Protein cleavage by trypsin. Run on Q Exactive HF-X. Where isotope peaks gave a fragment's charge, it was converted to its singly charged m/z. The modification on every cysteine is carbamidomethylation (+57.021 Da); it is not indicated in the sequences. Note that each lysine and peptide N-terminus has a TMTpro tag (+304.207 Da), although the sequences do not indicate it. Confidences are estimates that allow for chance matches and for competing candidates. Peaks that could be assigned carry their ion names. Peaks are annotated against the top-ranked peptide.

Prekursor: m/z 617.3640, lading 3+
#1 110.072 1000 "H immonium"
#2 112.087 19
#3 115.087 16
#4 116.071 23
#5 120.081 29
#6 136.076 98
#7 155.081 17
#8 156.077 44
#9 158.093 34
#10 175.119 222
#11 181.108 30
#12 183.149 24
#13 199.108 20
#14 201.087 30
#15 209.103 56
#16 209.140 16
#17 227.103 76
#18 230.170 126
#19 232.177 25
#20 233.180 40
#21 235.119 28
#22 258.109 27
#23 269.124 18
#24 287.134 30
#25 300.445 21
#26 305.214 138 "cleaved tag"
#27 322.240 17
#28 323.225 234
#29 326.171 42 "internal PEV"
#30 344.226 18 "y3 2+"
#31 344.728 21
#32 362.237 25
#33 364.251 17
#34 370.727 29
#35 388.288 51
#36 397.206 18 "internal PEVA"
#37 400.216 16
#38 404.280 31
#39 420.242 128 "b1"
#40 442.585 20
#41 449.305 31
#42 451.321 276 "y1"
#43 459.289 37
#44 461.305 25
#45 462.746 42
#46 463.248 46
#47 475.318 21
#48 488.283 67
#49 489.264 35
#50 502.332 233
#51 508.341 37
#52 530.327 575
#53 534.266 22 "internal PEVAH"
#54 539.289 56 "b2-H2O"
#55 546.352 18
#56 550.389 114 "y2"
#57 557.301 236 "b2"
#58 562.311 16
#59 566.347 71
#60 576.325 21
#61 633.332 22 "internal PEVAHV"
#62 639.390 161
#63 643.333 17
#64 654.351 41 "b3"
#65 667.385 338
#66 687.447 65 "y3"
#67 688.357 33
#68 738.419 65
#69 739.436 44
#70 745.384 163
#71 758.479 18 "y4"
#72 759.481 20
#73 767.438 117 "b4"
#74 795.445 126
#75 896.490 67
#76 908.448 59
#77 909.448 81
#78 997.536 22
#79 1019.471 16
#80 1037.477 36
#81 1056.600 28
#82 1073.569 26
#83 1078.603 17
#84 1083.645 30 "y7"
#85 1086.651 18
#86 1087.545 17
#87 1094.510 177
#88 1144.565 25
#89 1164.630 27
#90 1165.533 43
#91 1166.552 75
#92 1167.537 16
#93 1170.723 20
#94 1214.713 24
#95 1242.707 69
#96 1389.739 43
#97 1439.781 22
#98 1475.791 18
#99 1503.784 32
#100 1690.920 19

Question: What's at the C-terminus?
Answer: Lysine (K)

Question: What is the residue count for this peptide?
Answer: Residue count: 11.

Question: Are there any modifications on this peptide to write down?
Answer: None to report.

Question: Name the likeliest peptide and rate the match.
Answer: DHPLPEVAHVK 0.99

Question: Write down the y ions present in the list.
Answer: y1, y2, y3, y4 and y7.

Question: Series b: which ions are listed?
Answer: b1, b2, b3 and b4.

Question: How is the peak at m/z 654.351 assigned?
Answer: The ion b3 accounts for m/z 654.351: the first 3 residues (DHP), charge 1+.

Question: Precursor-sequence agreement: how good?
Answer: Since the calculated m/z is 617.3642, the error works out to -0.3 ppm.